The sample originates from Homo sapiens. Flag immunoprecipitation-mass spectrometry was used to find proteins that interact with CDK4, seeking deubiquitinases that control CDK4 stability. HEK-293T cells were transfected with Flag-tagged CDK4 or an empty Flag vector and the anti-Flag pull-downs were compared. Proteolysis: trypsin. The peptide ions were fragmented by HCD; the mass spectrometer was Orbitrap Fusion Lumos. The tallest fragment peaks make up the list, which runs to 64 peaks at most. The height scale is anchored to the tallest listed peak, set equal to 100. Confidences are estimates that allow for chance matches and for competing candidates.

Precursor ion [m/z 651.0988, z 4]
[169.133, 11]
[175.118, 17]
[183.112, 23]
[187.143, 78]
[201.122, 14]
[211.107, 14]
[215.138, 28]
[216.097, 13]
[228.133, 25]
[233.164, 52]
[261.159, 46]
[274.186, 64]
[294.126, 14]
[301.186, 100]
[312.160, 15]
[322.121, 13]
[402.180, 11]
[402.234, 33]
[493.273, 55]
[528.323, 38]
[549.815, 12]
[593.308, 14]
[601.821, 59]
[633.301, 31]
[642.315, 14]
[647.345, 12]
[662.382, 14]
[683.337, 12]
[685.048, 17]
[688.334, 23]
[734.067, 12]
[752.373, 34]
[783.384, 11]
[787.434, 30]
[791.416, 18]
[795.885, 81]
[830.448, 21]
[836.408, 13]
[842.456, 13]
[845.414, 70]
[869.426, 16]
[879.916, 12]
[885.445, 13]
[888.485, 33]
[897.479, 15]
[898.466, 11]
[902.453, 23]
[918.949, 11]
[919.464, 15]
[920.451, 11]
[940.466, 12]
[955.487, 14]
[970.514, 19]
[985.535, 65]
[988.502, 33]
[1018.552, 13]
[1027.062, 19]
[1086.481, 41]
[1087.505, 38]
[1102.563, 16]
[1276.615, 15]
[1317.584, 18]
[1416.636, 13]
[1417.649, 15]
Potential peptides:
1) LNC[Propionamide]FLEQDLKLDIPTGTTPQRK 0.40
2) none of these 0.60
Peak identities: 528.323 (y4) | 787.434 (y7 +GTT) | 888.485 (y8 +T) | 985.535 (y9 +P) | 493.273 (y9++) | 549.815 (y10++ +I) | 970.514 (y17++) | 647.345 (y17+++) | 1027.062 (y18++ +L) | 685.048 (y18+++) | 734.067 (y19+++ +F) | 228.133 (b2 +LN) | 402.180 (b3 +C[Propionamide]) | 752.373 (b12++) | 897.479 (y16-NH3++) | 1018.552 (y18-NH3++) | 211.107 (b2-NH3)